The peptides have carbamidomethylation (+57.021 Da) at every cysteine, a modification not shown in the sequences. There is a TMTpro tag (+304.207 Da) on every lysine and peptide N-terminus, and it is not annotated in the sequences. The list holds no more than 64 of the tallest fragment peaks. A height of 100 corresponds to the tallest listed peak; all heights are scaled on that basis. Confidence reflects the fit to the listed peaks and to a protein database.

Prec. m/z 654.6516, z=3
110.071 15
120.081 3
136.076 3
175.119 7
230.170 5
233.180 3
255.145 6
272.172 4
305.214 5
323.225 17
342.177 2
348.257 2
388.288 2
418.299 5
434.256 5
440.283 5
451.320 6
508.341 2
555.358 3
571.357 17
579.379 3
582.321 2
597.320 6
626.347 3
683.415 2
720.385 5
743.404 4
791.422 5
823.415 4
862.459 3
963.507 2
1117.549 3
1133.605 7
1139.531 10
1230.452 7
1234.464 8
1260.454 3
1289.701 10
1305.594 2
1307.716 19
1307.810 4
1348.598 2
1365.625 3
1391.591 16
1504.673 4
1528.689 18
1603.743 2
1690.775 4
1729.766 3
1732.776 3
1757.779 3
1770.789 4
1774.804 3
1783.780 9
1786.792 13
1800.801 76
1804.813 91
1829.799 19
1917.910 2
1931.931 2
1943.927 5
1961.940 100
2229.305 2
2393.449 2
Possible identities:
  EYPESTGEGDLVSPR with a sodium ion in place of a proton (+21.982 Da); the site is not settled (confidence 90%)
Protein match: G protein-regulated inducer of neurite outgrowth 1 (Gprin1, A0A8I6AJM0) | Residues: 209-223 | Species: Rattus norvegicus | Observed mass: 1960.933 Da
Peak identities: 136.076 immonium Y | 175.119 y1 | 255.145 y2-NH3 | 272.172 y2 | 305.214 cleaved tag | 342.177 y3-NH3 | 434.256 b1 | 571.357 y5 | 597.320 b2 | 743.404 y7 | 1117.549 y11 | 1348.598 y13-NH3 | 1365.625 y13 | 1391.591 b10 | 1504.673 b11 | 1528.689 y14 | 1603.743 b12 | 1690.775 b13 | 1961.940 prec

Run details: Sample from Rattus norvegicus. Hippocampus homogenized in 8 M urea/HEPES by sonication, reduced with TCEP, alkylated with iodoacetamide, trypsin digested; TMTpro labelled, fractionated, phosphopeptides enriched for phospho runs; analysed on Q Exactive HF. Recorded for this sample: material: hippocampus; time: aged (70 weeks old at start); tmt mix: ethanol gavage and water gavage rats; fraction: 4. Digestion of the proteins employed trypsin. The spectra were recorded on Q Exactive HF.